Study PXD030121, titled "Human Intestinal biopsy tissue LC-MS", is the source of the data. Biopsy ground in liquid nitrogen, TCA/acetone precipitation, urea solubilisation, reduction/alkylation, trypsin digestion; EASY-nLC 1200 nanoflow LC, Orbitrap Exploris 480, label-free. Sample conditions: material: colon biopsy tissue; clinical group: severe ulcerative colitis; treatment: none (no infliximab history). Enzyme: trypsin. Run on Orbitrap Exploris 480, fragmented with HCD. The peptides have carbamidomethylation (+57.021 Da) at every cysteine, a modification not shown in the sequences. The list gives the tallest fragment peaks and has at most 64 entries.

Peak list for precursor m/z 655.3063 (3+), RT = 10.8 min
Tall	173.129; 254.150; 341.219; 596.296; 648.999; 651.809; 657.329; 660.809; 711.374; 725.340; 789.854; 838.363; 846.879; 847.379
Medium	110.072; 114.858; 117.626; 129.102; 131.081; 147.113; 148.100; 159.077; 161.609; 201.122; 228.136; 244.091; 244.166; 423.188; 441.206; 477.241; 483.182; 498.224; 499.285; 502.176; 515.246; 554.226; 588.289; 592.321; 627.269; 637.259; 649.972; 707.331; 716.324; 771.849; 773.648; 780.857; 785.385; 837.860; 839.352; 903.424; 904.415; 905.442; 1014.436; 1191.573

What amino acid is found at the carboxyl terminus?
It is lysine (K).

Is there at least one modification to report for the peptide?
No, none.

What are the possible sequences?
ASLNEEEGTQGHPDGTPPK (0.99)

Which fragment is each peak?
147.113 → y1
244.166 → y2
341.219 → y3
499.285 → y5
711.374 → y7
905.442 → y9
1191.573 → y12
596.296 → y12++
660.809 → y13++
725.340 → y14++
789.854 → y15++
846.879 → y16++
903.424 → y17++
159.077 → b2
515.246 → b5
627.269 → b12++
129.102 → y1-H2O
651.809 → y13-H2O++
716.324 → y14-H2O++
780.857 → y15-H2O++
837.860 → y16-H2O++
838.363 → y16-NH3++
254.150 → b3-H2O
498.224 → b5-NH3
131.081 → a2
173.129 → SL-CO internal
201.122 → SL internal
228.136 → LN internal
244.091 → NE internal
502.176 → NEEE internal
110.072 → immonium H
847.379 → y16++ iso1

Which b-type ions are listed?
b2, b5 and b12.

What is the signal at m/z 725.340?
The ion observed at m/z 725.340 is y14++. It represents the last 14 residues (EEGTQGHPDGTPPK), charge 2+.